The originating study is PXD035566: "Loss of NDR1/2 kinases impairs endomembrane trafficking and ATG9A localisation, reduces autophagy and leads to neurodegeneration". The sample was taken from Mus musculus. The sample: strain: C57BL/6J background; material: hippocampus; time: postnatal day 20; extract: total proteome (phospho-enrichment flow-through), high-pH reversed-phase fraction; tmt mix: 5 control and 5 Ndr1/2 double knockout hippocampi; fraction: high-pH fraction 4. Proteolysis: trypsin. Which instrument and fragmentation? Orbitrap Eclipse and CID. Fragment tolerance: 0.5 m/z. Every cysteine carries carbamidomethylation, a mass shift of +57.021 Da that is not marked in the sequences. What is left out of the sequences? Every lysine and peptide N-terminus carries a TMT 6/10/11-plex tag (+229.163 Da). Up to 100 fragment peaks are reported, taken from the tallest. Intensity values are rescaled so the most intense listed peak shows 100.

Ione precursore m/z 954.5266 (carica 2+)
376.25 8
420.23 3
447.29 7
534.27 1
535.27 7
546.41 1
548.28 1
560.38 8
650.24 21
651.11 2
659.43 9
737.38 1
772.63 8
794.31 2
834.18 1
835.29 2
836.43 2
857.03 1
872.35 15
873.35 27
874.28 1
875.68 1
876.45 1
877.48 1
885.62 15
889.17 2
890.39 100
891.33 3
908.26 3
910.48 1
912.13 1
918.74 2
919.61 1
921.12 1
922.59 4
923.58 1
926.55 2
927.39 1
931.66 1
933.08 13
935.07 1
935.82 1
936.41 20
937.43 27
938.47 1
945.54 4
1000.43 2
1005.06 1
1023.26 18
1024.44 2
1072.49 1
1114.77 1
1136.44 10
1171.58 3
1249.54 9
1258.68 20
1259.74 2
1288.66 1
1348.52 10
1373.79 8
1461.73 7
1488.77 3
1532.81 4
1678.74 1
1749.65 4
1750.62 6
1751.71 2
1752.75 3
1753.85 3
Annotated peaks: y1 +K 376.25, y2 +A 447.29, y3 +L 560.38, y4 +V 659.43, y5 +I 772.63, y6 +I 885.62, y9 +GND 1171.58, y10 +S 1258.68, y11 +D 1373.79, y12 +D 1488.77, b1 +W(+3.99) 420.23, b2 +D 535.27, b3 +D 650.24, b6 +SGN 908.26, b7 +D 1023.26, b8 +I 1136.44, b9 +I 1249.54, b10 +V 1348.52, b11 +L 1461.73, b12 +A 1532.81, b6-H2O 890.39, precursor-H2O++ 945.54, b3 isotope 651.11, b7 isotope 1024.44, y10 isotope 1259.74
Putative peptide: W(+3.99)DDSGNDIIVLAK
Confidence: 90%
Elemental formula: C79[13C]8H140N18[15N]2O27
Calculated monoisotopic mass: 1907.0406 Da
Cleavages seen: 11 of 12
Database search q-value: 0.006
Neutral mass: 1907.039 Da